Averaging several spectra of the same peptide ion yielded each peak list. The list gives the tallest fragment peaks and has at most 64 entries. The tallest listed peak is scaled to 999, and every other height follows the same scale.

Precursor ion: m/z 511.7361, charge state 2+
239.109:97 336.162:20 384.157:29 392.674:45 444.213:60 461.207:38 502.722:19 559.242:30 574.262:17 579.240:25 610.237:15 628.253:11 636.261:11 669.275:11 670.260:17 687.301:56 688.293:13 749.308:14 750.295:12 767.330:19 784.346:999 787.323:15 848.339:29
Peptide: THPQDGPDR
How sure: 0.99
Residues whose order the peaks leave open: P7-D8
Peak assignments: b(2) = 239.11, b(3) = 336.16, y(7)-NH3++ = 384.16, y(7)++ = 392.67, y(4) = 444.21, y(8)++ = 461.21, precursor-H2O++ = 502.72, y(5) = 559.24, b(5) = 579.24, internal-PQDGPD = 610.24, b(6) = 636.26, y(6)-H2O = 669.28, y(6)-NH3 = 670.26, y(6) = 687.30, y(6) isotope = 688.29, y(7)-NH3 = 767.33, y(7) = 784.35, b(8) = 848.34

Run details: The sample analysed here came from Zea mays. How were the ions fragmented? By CID.